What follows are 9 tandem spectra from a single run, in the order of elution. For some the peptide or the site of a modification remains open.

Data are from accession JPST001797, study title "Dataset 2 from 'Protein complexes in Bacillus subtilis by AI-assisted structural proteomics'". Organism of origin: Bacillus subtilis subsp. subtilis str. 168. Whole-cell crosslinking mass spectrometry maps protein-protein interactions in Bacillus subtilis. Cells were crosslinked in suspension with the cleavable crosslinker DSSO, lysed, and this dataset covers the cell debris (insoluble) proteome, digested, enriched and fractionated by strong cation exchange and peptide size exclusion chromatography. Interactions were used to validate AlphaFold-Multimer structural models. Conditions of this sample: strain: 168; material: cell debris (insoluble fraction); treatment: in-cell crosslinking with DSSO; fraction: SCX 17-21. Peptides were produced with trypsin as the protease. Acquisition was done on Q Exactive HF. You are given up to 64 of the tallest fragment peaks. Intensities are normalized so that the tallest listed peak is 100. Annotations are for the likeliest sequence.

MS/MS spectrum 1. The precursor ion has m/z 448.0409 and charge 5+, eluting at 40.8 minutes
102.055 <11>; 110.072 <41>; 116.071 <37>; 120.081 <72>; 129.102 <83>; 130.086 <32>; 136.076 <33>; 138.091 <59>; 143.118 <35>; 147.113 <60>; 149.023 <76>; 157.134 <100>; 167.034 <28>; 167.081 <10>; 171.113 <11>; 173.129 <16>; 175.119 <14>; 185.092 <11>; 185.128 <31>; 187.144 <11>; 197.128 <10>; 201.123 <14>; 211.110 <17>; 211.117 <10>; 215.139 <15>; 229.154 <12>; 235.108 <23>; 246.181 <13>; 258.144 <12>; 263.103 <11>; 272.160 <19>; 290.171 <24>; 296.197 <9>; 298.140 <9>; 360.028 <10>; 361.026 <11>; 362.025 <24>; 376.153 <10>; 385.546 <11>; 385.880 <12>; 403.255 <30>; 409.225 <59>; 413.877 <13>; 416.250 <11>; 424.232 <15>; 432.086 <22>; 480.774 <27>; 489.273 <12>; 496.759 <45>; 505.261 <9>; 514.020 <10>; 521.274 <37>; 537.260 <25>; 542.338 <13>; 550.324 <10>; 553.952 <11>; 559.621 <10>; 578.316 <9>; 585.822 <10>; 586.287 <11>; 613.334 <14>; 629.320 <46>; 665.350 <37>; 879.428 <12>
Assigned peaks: -
Peptide: no reliable match

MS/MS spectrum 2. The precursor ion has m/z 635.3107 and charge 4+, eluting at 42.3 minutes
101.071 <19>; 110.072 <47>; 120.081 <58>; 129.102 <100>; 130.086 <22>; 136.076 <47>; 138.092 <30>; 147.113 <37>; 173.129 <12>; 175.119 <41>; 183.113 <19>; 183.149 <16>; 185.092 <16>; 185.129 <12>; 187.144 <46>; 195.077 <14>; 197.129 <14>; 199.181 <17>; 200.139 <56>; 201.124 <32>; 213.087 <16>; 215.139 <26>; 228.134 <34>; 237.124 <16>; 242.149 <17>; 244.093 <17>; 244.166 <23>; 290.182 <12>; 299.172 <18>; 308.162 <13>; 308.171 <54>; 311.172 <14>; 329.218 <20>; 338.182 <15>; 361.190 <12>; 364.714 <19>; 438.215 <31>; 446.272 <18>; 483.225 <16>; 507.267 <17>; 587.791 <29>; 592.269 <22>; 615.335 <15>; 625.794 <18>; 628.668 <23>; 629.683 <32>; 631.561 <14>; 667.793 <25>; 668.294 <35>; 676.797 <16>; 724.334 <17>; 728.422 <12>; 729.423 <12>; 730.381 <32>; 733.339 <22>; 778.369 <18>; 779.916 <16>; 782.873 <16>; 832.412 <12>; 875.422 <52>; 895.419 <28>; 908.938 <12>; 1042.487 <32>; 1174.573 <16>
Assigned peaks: 175.119 -> y1, 592.269 -> y5, 778.369 -> y7, 875.422 -> y8, 438.215 -> y8++, 676.797 -> b11++, 733.339 -> b12++, 782.873 -> b13++, 832.412 -> b14++, 667.793 -> b11-H2O++, 724.334 -> b12-H2O++, 110.072 -> imm. H, 120.081 -> imm. F, 136.076 -> imm. Y, 668.294 -> b11-H2O++ isotope
Peptide: FRDTHETTNYSIVVPSVSSENR - fairly confident

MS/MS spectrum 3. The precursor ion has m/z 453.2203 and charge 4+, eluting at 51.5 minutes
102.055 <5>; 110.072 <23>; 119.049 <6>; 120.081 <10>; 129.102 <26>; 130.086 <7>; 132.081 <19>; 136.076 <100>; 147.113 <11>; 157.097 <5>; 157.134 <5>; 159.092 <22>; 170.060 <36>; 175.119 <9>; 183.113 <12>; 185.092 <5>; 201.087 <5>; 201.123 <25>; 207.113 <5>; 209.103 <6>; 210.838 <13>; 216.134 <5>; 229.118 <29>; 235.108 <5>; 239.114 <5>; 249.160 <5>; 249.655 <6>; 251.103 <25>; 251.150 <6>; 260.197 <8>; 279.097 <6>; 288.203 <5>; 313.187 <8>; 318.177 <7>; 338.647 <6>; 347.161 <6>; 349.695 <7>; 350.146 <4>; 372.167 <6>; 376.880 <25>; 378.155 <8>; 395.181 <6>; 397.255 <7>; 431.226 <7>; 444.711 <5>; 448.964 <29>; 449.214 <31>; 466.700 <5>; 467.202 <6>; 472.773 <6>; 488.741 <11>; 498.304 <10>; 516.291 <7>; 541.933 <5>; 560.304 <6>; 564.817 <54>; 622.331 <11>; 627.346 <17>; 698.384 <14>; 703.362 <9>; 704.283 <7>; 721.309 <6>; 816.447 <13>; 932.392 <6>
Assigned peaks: 147.113 -> y1, 260.197 -> y2, 397.255 -> y3, 498.304 -> y4, 249.655 -> y4++, 627.346 -> y5, 698.384 -> y6, 349.695 -> y6++, 431.226 -> y7++, 488.741 -> y8++, 541.933 -> y13+++, 395.181 -> b3, 721.309 -> b5, 129.102 -> y1-H2O, 130.086 -> y1-NH3, 448.964 -> precursor-NH3++++, 372.167 -> internal AHY, 102.055 -> imm. E, 110.072 -> imm. H, 136.076 -> imm. Y, 159.092 -> imm. W, 449.214 -> precursor-NH3++++ isotope
Peptide: WAHYYIDYAETHLK - confident

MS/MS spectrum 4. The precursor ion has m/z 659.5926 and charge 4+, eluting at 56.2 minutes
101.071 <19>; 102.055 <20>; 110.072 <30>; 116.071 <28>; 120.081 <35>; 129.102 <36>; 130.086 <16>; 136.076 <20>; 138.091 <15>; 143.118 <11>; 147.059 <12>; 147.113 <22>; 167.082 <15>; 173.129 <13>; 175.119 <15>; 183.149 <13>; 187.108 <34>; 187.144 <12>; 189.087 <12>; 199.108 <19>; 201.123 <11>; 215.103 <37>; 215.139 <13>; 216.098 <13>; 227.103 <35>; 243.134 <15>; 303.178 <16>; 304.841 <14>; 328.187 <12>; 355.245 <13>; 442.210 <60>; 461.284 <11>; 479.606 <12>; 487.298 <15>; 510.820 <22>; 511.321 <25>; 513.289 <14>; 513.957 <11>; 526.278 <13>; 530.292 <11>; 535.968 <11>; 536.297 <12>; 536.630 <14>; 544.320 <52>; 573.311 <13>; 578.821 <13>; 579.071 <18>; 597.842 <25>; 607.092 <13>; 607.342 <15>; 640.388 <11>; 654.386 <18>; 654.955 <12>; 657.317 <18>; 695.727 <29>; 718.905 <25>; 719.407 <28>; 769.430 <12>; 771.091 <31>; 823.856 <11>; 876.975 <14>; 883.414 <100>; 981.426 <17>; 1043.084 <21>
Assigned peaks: 175.119 -> y1, 526.278 -> y4, 657.317 -> y5, 883.414 -> y7, 442.210 -> y7++, 355.245 -> b3, 461.284 -> b9++, 510.820 -> b10++, 597.842 -> b11++, 654.386 -> b12++, 718.905 -> b13++, 479.606 -> b13+++, 769.430 -> b14++, 513.289 -> b14+++, 876.975 -> b16++, 120.081 -> b2-NH3++, 101.071 -> imm. Q, 102.055 -> imm. E, 511.321 -> b10++ isotope, 719.407 -> b13++ isotope
Peptide: RVVKPGGQVVC[+71.0371]LETSQPEMFGFR - fairly confident

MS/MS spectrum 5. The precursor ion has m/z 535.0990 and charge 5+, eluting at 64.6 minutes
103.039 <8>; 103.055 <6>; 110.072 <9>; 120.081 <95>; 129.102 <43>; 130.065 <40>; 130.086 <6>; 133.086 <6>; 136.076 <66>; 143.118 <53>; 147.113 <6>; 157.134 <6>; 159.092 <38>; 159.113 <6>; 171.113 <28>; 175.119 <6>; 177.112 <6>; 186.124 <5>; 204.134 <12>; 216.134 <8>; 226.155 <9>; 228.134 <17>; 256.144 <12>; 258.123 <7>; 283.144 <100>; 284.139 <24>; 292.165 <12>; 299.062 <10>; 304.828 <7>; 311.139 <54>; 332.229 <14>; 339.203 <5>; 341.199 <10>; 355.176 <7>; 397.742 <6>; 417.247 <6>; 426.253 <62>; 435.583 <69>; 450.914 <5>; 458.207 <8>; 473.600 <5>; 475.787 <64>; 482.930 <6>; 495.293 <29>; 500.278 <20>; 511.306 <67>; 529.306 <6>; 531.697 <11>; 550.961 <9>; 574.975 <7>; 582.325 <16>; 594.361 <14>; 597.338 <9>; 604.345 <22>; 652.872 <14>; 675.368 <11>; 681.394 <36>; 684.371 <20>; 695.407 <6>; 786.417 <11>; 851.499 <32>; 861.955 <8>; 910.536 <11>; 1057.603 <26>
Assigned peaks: 147.113 -> y1, 204.134 -> y2, 332.229 -> y3, 495.293 -> y4, 594.361 -> y5, 681.394 -> y6, 341.199 -> y6++, 397.742 -> y7++, 851.499 -> y8, 426.253 -> y8++, 475.787 -> y9++, 511.306 -> y10++, 604.345 -> y11++, 652.872 -> y12++, 435.583 -> y12+++, 311.139 -> b2, 458.207 -> b3, 786.417 -> b6, 684.371 -> b12++, 550.961 -> b14+++, 129.102 -> y1-H2O, 130.086 -> y1-NH3, 186.124 -> y2-H2O, 417.247 -> y8-H2O++, 675.368 -> b12-H2O++, 283.144 -> a2, 531.697 -> precursor-NH3^5, 143.118 -> internal AV-CO, 171.113 -> internal AV, 216.134 -> internal SK, 226.155 -> internal PK, 228.134 -> internal AVG, 256.144 -> internal PW-CO, 258.123 -> internal WA, 284.139 -> internal PW, 292.165 -> internal YK, 355.176 -> internal PWA, 582.325 -> internal PKPTGT, 120.081 -> imm. F, 136.076 -> imm. Y, 159.092 -> imm. W
Peptide: FYFSKLPKPTGTPWAVGLSVYKGK - confident

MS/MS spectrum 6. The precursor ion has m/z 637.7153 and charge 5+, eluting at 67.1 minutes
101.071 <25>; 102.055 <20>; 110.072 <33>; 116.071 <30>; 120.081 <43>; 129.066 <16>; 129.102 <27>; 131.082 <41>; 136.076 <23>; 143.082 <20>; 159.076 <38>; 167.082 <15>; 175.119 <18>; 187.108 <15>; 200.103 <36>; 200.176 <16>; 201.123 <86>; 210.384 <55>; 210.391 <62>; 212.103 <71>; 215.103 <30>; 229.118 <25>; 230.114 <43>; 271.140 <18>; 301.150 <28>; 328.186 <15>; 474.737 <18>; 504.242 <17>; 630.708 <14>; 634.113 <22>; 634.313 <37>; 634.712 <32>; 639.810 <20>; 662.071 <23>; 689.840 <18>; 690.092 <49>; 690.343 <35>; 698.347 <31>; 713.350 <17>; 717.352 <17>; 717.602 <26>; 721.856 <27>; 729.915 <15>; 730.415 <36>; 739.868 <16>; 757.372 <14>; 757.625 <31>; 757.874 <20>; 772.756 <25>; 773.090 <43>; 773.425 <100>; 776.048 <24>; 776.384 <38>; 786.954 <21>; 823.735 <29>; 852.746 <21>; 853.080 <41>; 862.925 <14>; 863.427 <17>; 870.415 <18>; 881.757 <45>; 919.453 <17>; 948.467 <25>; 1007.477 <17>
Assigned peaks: 175.119 -> y1, 870.415 -> y7, 1007.477 -> y8, 504.242 -> y8++, 698.347 -> y11++, 862.925 -> y14++, 776.048 -> y19+++, 852.746 -> y21+++, 881.757 -> y22+++, 919.453 -> y23+++, 159.076 -> b2, 230.114 -> b3, 301.150 -> b4, 689.840 -> y11-NH3++, 212.103 -> b3-H2O, 713.350 -> b8-NH3, 721.856 -> b14-H2O++, 131.082 -> a2, 634.113 -> precursor-H2O^5, 634.313 -> precursor-NH3^5, 271.140 -> internal AAQ, 101.071 -> imm. Q, 102.055 -> imm. E, 110.072 -> imm. H, 120.081 -> imm. F, 776.384 -> y19+++ isotope, 853.080 -> y21+++ isotope, 863.427 -> y14++ isotope
Peptide: ASAAQLSTEADKLC[+71.0371]ETVFQLHQSQHQSR - fairly confident

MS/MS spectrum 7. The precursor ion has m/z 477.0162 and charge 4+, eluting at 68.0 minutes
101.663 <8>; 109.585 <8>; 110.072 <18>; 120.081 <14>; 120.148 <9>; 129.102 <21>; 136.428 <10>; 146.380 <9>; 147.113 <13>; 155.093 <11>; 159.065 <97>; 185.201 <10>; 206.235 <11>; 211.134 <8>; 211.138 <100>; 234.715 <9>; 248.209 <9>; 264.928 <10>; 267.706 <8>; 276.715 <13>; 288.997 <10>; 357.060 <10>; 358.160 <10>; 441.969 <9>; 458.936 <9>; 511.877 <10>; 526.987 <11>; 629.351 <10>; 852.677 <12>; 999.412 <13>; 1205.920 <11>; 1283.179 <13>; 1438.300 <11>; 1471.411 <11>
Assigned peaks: -
Peptide: none found

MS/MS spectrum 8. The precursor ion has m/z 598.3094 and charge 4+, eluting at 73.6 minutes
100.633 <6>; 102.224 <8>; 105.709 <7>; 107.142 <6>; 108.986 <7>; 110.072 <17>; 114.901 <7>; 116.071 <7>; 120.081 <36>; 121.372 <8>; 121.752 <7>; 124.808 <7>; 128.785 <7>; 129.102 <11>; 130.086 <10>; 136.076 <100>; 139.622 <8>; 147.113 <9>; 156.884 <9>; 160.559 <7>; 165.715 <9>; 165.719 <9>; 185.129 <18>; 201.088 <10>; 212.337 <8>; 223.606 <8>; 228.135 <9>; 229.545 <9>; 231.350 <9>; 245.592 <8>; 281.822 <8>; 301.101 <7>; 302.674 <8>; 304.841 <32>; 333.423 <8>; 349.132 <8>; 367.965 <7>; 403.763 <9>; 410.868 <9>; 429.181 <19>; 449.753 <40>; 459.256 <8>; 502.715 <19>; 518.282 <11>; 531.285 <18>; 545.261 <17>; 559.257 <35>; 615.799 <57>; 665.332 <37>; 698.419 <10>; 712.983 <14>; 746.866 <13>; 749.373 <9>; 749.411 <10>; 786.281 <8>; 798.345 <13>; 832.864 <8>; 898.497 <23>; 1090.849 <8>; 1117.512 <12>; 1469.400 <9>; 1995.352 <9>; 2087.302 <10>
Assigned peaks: 147.113 -> y1, 898.497 -> y8, 449.753 -> y8++, 531.285 -> y9++, 429.181 -> b7++, 502.715 -> b8++, 1117.512 -> b9, 559.257 -> b9++, 615.799 -> b10++, 410.868 -> b10+++, 665.332 -> b11++, 746.866 -> b12++, 129.102 -> y1-H2O, 130.086 -> y1-NH3, 201.088 -> internal AE, 228.135 -> internal LN, 110.072 -> imm. H, 120.081 -> imm. F, 136.076 -> imm. Y
Peptide: HGFREDDFILVYPAELNLNK - fairly confident

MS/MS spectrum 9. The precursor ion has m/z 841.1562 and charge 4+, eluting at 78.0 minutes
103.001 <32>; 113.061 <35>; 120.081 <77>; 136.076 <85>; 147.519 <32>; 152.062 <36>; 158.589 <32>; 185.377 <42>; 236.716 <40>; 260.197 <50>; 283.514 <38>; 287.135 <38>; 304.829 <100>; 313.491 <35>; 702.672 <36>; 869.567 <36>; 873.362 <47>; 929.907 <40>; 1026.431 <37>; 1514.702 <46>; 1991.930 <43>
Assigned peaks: -
Peptide: no confident match